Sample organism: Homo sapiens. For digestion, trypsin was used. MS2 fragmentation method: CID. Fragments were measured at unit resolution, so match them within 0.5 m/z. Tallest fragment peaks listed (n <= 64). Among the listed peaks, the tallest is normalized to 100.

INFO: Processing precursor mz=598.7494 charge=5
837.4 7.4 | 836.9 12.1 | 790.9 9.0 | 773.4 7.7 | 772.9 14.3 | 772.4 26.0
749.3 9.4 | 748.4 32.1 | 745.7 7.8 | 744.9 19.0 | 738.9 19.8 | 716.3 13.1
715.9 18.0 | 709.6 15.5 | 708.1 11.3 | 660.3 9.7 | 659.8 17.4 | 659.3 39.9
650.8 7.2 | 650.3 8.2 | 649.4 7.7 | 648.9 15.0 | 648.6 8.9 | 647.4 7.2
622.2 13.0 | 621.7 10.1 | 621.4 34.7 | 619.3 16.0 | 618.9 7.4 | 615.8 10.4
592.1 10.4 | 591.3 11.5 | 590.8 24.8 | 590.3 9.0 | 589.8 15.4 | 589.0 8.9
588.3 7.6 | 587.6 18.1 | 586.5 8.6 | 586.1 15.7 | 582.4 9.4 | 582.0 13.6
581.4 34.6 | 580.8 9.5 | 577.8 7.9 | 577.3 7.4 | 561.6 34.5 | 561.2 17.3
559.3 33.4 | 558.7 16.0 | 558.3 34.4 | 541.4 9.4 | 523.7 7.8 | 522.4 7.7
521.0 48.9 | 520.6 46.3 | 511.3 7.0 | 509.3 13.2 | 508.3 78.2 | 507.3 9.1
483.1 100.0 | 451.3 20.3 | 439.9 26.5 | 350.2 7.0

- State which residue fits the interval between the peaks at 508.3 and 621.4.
  The observed gap, 113.1, agrees with the residue mass of leucine or isoleucine (L/I), 113.1.

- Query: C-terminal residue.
  Lysine, K.

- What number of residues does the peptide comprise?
  20 residues long.

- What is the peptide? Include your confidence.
  [TMTpro]-SAVADK[TMTpro]HELLSLASSNHLGK[TMTpro] - very high, 99%

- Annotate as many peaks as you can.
  451.3 → y1
508.3 → y2
509.3 → y2 iso1
523.7 → y7^2+
558.3 → y13^3+ or b10^3+
590.8 → b6^2+
621.4 → y3
659.3 → y10^2+ or b7^2+
715.9 → y11^2+
748.4 → b5
749.3 → b5 iso1
772.4 → y12^2+
836.9 → y13^2+ or b10^2+

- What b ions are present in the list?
  b5 and b6.

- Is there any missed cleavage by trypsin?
  It contains 1, located after K6.

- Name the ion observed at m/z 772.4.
  Peak at m/z 772.4, assigned y12^2+: the last 12 residues (LLSLASSNHLGK), charge 2+.

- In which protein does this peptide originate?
  Eukaryotic translation initiation factor 3 subunit H (EIF3H, O15372), residues 222 to 241.